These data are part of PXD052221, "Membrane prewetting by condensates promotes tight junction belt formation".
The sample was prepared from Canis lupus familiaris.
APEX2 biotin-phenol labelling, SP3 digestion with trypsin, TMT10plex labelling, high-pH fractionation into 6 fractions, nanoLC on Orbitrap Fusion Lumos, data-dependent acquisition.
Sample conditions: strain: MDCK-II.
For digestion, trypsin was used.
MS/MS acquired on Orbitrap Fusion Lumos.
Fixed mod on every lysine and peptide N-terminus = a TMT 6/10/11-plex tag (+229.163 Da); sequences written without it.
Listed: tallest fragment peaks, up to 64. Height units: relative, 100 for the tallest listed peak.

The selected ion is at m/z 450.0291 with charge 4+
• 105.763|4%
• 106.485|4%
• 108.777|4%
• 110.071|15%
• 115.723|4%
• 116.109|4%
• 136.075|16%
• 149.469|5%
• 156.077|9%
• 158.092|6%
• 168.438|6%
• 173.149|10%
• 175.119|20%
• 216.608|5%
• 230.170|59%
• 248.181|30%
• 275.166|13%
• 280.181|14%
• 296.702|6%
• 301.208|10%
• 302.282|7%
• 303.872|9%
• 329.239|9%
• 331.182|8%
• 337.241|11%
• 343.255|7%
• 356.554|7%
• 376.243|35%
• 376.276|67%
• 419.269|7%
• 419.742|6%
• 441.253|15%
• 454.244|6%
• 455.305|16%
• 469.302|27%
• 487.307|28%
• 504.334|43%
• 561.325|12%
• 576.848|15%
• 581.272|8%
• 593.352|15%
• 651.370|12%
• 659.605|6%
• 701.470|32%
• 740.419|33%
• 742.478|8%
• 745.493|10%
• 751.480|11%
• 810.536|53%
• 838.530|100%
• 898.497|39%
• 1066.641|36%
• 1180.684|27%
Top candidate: KNHVENLQK, 99%
Chemical formula: C71[13C]12H140N19[15N]3O21
Theoretical neutral mass: 1796.0877 Da
Intensity explained: 52%
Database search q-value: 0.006
From protein: S-adenosylmethionine-dependent nucleotide dehydratase RSAD2 (RSAD2, A0A8C0Q416)
Location: 198-206
Taxon: Canis lupus
Neutral mass: 1796.087 Da
Explained peaks:
376.276: y1
504.334: y2
701.470: b2
838.530: b3
280.181: b3+++
469.302: b4++
1066.641: b5
1180.684: b6
487.307: y2-NH3
810.536: a3
110.071: imm(H)
230.170: whole tag